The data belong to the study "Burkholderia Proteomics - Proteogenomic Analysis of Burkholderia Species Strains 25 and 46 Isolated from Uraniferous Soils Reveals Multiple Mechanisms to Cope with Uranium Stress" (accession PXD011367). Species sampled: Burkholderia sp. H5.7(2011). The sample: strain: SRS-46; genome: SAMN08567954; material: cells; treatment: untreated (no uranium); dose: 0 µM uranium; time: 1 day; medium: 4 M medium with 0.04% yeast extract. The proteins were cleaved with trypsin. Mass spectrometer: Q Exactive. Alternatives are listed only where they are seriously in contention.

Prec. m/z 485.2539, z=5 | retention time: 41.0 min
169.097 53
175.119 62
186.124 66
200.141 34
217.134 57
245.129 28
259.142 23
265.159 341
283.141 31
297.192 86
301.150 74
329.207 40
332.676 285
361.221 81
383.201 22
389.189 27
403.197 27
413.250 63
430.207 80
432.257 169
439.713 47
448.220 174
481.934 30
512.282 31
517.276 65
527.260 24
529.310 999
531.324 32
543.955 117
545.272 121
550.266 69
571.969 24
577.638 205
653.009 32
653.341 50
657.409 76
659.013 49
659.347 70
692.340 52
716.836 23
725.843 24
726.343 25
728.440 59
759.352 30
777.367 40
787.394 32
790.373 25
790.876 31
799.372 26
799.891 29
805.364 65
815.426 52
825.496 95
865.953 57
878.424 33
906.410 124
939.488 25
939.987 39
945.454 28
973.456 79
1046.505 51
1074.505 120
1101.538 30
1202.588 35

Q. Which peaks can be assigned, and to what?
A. 175.12 (y1), 361.22 (y3), 432.26 (y4), 529.31 (y5), 265.16 (y5^2), 657.41 (y6), 329.21 (y6^2), 728.44 (y7), 825.50 (y8), 413.25 (y8^2), 481.93 (y12^3), 815.43 (y14^2), 543.96 (y14^3), 865.95 (y15^2), 577.64 (y15^3), 939.49 (y16^2), 659.01 (y17^3), 448.22 (b4), 545.27 (b5), 692.34 (b6), 725.84 (b12^2), 799.37 (b13^2), 512.28 (y5-NH3), 430.21 (b4-H2O), 527.26 (b5-H2O), 716.84 (b12-H2O^2), 790.37 (b13-H2O^2), 517.28 (a5), 169.10 (int. PA), 186.12 (int. GK), 200.14 (int. AK), 217.13 (int. PF-CO), 245.13 (int. PF), 297.19 (int. PAK), 301.15 (int. GKD), 403.20 (int. PFTG), 659.35 (y17^3+i), 726.34 (b12^2+i), 790.88 (b13-H2O^2+i), 939.99 (y16^2+i)

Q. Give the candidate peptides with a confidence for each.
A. FGKDPFTGEERWFPAKPASVR
ID confidence: very strong, 99%

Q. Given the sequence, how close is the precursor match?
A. +4.2 ppm, based on a calculated m/z of 485.2519.

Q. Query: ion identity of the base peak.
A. The ion observed at m/z 529.310 is y5. It represents the last 5 residues (PASVR), charge 1+.

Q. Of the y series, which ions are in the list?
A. y1, y3, y4, y5, y6, y7, y8, y12, y14, y15, y16 and y17.